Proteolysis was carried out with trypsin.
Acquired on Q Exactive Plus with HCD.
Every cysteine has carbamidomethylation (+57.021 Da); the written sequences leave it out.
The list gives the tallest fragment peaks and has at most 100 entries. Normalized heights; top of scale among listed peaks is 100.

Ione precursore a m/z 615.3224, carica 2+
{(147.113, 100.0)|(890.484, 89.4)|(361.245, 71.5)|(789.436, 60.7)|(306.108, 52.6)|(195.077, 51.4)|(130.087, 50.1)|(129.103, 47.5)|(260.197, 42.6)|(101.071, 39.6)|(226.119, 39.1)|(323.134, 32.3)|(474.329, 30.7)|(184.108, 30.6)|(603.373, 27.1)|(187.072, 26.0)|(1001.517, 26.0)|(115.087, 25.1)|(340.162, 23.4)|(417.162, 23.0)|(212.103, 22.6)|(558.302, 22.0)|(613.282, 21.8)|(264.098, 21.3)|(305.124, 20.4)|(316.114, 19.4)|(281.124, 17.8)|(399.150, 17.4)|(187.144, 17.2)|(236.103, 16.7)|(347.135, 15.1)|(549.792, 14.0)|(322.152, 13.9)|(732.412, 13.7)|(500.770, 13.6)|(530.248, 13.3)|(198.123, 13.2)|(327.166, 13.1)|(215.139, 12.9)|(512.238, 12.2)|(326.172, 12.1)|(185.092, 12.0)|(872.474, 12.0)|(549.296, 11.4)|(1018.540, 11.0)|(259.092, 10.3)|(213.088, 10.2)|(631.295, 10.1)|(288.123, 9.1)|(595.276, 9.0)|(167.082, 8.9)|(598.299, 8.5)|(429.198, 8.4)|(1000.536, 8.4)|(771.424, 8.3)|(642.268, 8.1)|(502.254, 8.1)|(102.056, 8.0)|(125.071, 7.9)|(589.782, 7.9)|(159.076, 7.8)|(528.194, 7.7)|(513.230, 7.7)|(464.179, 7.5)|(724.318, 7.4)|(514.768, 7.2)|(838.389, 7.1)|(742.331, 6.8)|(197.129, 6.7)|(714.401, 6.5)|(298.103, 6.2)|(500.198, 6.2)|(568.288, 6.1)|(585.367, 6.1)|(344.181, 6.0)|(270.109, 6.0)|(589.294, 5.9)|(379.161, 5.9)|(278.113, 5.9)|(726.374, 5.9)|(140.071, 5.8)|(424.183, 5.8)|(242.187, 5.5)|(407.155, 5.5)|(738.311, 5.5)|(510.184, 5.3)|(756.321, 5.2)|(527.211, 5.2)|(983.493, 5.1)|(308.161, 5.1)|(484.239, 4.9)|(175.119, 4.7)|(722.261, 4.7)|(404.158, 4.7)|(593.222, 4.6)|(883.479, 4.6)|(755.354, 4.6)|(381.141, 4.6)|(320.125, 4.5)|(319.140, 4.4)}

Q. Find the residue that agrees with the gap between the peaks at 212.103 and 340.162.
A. The spacing of 128.059 matches glutamine (Q), whose residue mass is 128.059.

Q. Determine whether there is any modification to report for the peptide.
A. Negative.

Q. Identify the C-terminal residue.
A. The residue is lysine (K).

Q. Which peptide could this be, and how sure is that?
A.
- NPQTGEEITIK (0.99)

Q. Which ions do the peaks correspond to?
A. 101.071 = immonium Q, 102.056 = immonium E, 129.103 = y1-H2O, 130.087 = y1-NH3, 147.113 = y1, 159.076 = internal-TG, 184.108 = a2, 187.072 = internal-GE, 187.144 = internal-IT-CO, 195.077 = b2-NH3, 197.129 = internal-IT-H2O, 198.123 = internal-PQ-CO, 212.103 = b2, 215.139 = internal-IT, 226.119 = internal-PQ, 242.187 = y2-H2O, 259.092 = internal-EE, 260.197 = y2, 298.103 = internal-GEE-H2O, 316.114 = internal-GEE, 322.152 = b3-H2O, 323.134 = b3-NH3, 326.172 = internal-EIT-H2O, 327.166 = internal-PQT, 340.162 = b3, 344.181 = internal-EIT, 361.245 = y3, 417.162 = internal-TGEE, 424.183 = b4-NH3, 429.198 = internal-GEEI, 474.329 = y4, 500.770 = y9-H2O^2, 513.230 = internal-PQTGE, 549.296 = y10-H2O^2, 549.792 = y10-NH3^2, 558.302 = y10^2, 603.373 = y5, 714.401 = y6-H2O, 732.412 = y6, 738.311 = b7-H2O, 756.321 = b7, 771.424 = y7-H2O, 789.436 = y7, 872.474 = y8-H2O, 890.484 = y8, 1000.536 = y9-H2O, 1001.517 = y9-NH3, 1018.540 = y9

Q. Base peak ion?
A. m/z 147.113 is due to y1, that is, the last residue (K), charge 1+.

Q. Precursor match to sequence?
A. The theoretical value, m/z 615.3222, yields a relative error of +0.3 ppm.

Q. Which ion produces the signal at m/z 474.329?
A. m/z 474.329, ion y4, the last 4 residues (ITIK), charge 1+.

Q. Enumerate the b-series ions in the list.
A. b2, b3 and b7.